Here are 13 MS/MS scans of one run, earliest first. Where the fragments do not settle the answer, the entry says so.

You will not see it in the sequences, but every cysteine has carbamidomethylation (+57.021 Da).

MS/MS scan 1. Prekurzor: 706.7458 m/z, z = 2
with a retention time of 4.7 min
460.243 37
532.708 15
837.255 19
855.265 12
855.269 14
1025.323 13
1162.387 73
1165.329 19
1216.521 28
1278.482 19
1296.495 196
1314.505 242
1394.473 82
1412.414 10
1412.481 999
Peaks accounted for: 460.24 (y4); 532.71 (y10-H3PO4++); 855.27 (b8-H3PO4); 1025.32 (y9); 1162.39 (y10); 1165.33 (b10); 1412.48 (precursor)
Candidate: YSHS(ph)GSSS(ph)PDTK
Match confidence: 0.35
Alternatives: YSHSGS(ph)SS(ph)PDTK [0.20]; YSHSGSS(ph)S(ph)PDTK [0.15]; YSHS(ph)GSS(ph)SPDTK [0.10]
Localization is not certain.

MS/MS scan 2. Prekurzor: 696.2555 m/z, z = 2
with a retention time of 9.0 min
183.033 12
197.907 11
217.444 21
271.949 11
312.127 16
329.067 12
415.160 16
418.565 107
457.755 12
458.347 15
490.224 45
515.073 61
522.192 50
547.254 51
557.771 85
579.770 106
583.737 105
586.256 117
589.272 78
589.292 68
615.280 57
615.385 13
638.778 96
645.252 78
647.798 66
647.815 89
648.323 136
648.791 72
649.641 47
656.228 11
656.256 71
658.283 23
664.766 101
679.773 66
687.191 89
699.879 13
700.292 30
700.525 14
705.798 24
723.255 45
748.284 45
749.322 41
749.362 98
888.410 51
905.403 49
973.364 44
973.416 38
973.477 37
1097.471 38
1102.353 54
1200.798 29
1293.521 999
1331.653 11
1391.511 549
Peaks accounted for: 490.22 (y4); 547.25 (y5); 658.28 (y6-H2O); 1102.35 (b9)
Candidate: T(ph)RS(ph)NPEGAEDR
Match confidence: 0.90
Alternatives: nothing close
PTMs: phosphorylation on T1 and phosphorylation on S3
Monoisotopic mass: 1390.4916 Da

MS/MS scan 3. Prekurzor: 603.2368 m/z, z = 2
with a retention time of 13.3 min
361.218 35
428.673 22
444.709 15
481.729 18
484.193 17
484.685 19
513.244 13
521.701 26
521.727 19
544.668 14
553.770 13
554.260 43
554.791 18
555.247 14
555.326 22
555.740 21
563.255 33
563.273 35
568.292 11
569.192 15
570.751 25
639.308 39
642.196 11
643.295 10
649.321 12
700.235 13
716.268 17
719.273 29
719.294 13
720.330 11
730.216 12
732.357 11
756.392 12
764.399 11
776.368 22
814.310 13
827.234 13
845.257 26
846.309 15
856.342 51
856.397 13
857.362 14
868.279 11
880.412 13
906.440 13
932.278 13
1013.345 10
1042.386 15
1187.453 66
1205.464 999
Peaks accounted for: 361.22 (y3); 428.67 (y6++); 484.19 (y7-H2O++); 484.69 (y7-NH3++); 521.70 (y8++); 719.27 (y5); 730.22 (b5); 827.23 (b6-H2O); 845.26 (b6); 856.34 (y6); 932.28 (b7); 1013.35 (b8-H2O); 1042.39 (y8); 1205.46 (precursor)
Candidate: YGEHY(ph)DSVR
Match confidence: 0.90
Alternatives: nothing close
PTMs: phosphorylation on Y5
Monoisotopic mass: 1204.4550 Da

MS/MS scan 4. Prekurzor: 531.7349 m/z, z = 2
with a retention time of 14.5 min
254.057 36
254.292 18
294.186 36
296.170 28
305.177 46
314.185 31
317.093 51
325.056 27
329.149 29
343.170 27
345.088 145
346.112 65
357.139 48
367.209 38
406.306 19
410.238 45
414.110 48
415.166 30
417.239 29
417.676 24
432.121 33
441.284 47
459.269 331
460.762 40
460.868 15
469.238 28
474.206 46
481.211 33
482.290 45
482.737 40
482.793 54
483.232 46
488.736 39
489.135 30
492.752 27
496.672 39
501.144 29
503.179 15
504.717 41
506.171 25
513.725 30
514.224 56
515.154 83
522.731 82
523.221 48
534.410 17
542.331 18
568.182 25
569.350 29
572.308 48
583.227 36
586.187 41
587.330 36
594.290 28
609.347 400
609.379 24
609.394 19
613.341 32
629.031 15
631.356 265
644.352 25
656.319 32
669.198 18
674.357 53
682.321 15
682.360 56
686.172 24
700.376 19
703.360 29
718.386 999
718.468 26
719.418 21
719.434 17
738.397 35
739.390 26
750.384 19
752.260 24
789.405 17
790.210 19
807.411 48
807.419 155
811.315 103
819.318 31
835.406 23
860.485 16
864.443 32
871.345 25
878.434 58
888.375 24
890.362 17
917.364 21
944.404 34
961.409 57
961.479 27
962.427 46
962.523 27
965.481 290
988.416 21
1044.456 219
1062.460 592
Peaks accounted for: 317.09 (a2); 345.09 (b2); 414.11 (b3-H2O); 432.12 (b3); 459.27 (y4); 481.21 (y8++); 515.15 (b4-H2O); 522.73 (precursor-H2O++); 523.22 (precursor-NH3++); 586.19 (b5-H2O); 613.34 (y6-H2O); 631.36 (y6); 700.38 (y7-H2O); 718.39 (y7); 944.40 (y8-NH3); 961.41 (y8); 1062.46 (precursor)
Candidate: TY(ph)STAGNLR
Match confidence: 0.98
Alternatives: nothing close
PTMs: phosphorylation on Y2
Monoisotopic mass: 1061.4543 Da

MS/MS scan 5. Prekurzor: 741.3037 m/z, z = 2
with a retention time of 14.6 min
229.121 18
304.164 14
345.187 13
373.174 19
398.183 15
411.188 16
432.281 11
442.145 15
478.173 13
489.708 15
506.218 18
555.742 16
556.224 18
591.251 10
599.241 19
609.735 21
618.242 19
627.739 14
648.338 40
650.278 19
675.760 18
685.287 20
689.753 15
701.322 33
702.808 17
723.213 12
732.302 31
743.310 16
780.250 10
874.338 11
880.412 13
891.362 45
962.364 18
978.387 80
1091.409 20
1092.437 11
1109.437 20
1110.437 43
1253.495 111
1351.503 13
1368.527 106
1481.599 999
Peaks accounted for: 229.12 (b2); 373.17 (b4); 489.71 (y7++); 591.25 (b6); 618.24 (y10-H2O++); 648.34 (y5); 675.76 (y11-H2O++); 732.30 (precursor-H2O++); 874.34 (y6-NH3); 891.36 (y6); 978.39 (y7); 1091.41 (y8-H2O); 1092.44 (y8-NH3); 1109.44 (y8); 1253.50 (y10); 1351.50 (y11-NH3); 1368.53 (y11)
Candidate: LDGSMSY(ph)SEREK
Match confidence: 0.99
Alternatives: nothing close
PTMs: phosphorylation on Y7
Monoisotopic mass: 1480.5905 Da

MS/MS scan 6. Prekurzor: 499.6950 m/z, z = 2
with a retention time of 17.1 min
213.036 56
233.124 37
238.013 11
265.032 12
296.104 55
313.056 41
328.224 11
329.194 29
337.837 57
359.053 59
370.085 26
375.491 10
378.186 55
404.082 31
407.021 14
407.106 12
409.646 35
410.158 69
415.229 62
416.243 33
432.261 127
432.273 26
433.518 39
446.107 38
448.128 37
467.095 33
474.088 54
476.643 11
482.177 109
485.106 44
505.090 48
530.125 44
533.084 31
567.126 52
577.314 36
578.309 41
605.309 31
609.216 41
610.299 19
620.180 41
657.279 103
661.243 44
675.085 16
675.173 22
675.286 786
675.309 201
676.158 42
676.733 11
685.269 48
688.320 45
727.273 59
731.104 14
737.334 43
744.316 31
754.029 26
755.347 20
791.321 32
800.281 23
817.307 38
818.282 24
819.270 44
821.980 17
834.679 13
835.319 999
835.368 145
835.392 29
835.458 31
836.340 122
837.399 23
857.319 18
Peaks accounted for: 296.10 (a2); 409.65 (y6-NH3++); 415.23 (y4-NH3); 432.26 (y4); 567.13 (b3); 657.28 (y5-H2O); 675.29 (y5); 817.31 (y6-H2O); 818.28 (y6-NH3); 835.32 (y6)
Candidate: YCY(ph)SGLR
Match confidence: 0.40
Alternatives: YCY(ph)SGIR [0.40]
These differ only by I and L, which have the same mass.

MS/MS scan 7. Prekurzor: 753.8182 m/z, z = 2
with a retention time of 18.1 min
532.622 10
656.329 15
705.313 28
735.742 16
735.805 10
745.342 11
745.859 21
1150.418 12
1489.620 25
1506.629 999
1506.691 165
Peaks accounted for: 1150.42 (y9); 1506.63 (precursor)
Candidate: SIRPDNMSEY(ph)SK
Match confidence: 0.30
Alternatives: SIRPDNMS(ph)EYSK [0.15]; SIRPDNMSEYS(ph)K [0.10]
Localization is not certain.

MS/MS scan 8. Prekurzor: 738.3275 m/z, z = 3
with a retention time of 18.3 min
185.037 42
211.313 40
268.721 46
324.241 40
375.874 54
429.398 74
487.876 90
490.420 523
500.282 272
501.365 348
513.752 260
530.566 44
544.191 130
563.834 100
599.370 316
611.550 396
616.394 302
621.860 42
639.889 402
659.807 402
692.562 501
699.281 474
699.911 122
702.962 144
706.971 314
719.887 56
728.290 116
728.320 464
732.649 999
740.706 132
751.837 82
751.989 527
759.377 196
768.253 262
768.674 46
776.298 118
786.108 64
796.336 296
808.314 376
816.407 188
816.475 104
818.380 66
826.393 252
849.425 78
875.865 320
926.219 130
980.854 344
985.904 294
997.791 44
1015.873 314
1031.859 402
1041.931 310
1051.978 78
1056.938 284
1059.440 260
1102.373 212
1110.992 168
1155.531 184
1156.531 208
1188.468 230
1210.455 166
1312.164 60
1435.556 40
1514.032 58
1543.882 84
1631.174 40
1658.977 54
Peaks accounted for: 500.28 (y4); 699.28 (b11++); 732.65 (precursor-NH3+++); 759.38 (y6); 816.41 (y7); 826.39 (b7); 1041.93 (y17-NH3++); 1059.44 (y8); 1188.47 (y9)
Candidate: IKEEPDNAQEY(ph)GCVQQPK
Match confidence: 0.90
Alternatives: nothing close
PTMs: phosphorylation on Y11
Monoisotopic mass: 2211.9508 Da

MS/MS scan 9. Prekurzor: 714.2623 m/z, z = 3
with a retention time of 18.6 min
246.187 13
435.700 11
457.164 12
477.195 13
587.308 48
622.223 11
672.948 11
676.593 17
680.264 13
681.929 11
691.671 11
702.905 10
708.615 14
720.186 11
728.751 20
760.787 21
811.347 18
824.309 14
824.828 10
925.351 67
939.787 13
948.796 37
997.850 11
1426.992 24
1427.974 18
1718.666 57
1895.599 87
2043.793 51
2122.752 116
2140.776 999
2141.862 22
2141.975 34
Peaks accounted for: 246.19 (y2); 587.31 (y5); 622.22 (b5); 728.75 (b11-H3PO4++); 824.31 (y12++); 925.35 (y14++); 939.79 (b14-NH3++); 997.85 (b15++); 1718.67 (y13); 1895.60 (b14); 2140.78 (precursor)
Candidate: CMMAQY(ph)NRHDS(ph)PEDVK
Match confidence: 0.90
Alternatives: nothing close
PTMs: phosphorylation on Y6 and phosphorylation on S11
Monoisotopic mass: 2139.7615 Da

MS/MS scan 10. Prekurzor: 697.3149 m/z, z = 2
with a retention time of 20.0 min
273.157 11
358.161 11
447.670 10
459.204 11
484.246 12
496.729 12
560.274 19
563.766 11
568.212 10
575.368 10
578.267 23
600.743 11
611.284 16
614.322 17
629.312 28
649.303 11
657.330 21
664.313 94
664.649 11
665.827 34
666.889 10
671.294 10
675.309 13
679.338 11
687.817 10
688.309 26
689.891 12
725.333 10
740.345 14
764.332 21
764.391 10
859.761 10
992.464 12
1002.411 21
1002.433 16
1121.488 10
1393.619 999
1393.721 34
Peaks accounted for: 273.16 (y3-H2O); 688.31 (precursor-H2O++); 740.35 (b5); 1002.41 (b7); 1393.62 (precursor)
Candidate: RNIY(ph)LM(ox)DTSGK
Match confidence: 0.60
Alternatives: nothing close

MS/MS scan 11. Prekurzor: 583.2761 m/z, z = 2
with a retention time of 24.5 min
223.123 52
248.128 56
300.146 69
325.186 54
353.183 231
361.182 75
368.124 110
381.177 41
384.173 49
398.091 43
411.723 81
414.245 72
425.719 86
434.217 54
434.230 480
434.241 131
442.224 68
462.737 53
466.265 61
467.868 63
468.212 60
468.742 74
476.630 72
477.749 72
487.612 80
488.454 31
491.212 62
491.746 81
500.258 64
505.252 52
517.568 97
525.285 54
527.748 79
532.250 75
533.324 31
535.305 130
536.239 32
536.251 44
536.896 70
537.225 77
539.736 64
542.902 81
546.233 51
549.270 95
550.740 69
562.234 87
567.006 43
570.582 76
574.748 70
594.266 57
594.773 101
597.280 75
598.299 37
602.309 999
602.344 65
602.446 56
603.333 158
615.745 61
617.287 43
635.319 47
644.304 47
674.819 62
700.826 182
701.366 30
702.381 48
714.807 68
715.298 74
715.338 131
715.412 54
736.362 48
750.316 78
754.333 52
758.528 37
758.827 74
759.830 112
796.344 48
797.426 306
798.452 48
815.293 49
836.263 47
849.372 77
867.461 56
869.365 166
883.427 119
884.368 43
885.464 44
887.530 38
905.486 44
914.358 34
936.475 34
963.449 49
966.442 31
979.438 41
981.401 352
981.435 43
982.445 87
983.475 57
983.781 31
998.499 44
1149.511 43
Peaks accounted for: 368.12 (b3); 434.22 (y3); 434.23 (y8-H3PO4++); 466.27 (b5-H3PO4); 477.75 (y9-H3PO4++); 505.25 (y4); 546.23 (b5-H2O); 602.31 (y5); 701.37 (y6); 867.46 (y8-H3PO4)
Candidate: LSS(ph)PVPAVCR
Match confidence: 0.75
Alternatives: LS(ph)SPVPAVCR [0.25]
Localization is not certain.

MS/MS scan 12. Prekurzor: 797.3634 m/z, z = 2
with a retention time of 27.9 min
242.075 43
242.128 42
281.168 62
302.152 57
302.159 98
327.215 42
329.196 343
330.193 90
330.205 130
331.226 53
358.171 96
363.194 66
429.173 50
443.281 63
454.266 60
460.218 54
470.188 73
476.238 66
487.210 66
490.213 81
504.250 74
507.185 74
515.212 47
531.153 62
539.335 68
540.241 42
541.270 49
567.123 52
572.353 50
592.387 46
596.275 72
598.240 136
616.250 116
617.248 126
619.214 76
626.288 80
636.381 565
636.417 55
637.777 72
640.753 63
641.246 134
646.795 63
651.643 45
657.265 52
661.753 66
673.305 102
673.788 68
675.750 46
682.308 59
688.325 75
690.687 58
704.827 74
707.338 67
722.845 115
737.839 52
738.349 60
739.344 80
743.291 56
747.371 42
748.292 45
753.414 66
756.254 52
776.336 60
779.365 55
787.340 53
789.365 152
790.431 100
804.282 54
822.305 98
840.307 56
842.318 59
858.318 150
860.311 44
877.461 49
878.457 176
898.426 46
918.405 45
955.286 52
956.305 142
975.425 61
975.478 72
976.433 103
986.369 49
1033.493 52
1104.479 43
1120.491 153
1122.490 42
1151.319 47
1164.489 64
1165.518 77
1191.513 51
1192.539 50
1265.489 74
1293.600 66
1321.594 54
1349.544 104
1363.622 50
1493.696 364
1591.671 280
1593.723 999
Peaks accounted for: 302.15 (b3); 596.28 (y11++); 637.78 (y12-H2O++); 646.80 (y12++); 673.31 (y13-H2O++); 673.79 (y13-NH3++); 682.31 (y13++); 722.85 (y14-H2O++); 790.43 (y8); 986.37 (b9-H2O); 1120.49 (y10); 1191.51 (y11); 1363.62 (y13); 1593.72 (precursor)
Candidate: MVATASY(ph)EAVVSGTK
Match confidence: 0.80
Alternatives: MVATAS(ph)YEAVVSGTK [0.10]
Localization is not certain.

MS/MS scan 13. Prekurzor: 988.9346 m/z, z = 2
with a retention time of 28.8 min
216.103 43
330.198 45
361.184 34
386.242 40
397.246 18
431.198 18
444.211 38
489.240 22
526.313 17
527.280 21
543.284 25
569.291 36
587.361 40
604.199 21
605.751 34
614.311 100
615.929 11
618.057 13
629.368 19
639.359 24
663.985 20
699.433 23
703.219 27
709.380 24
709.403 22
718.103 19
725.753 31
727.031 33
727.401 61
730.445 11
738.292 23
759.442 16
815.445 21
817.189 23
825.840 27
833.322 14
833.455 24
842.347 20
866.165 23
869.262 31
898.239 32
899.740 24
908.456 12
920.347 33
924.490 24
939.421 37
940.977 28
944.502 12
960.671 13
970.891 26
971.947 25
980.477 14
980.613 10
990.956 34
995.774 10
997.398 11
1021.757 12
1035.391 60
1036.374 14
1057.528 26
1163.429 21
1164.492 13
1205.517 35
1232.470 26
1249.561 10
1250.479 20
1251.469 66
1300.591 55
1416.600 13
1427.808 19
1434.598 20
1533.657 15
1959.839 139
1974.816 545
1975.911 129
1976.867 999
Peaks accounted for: 361.18 (y3); 444.21 (b4); 489.24 (y4); 543.28 (b5); 614.31 (b6); 709.38 (b7-H2O); 727.40 (b7); 833.32 (y6); 920.35 (y7); 924.49 (b9-H2O); 1035.39 (y8); 1057.53 (b10); 1163.43 (y9); 1232.47 (y10-H2O); 1250.48 (y10); 1416.60 (y12-H2O); 1434.60 (y12); 1533.66 (y13); 1976.87 (precursor)
Candidate: SQIDVALSQDSTY(ph)QGER
Match confidence: 0.98
Alternatives: nothing close
PTMs: phosphorylation on Y13
Monoisotopic mass: 1975.8524 Da

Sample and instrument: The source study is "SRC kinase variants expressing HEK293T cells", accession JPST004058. The sample derives from Homo sapiens. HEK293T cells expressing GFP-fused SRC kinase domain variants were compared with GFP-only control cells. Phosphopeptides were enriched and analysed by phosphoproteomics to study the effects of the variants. Conditions of this sample: strain: HEK293T; material: cell lysate; extract: TiO2 phosphopeptide enrichment. The proteins underwent trypsin digestion.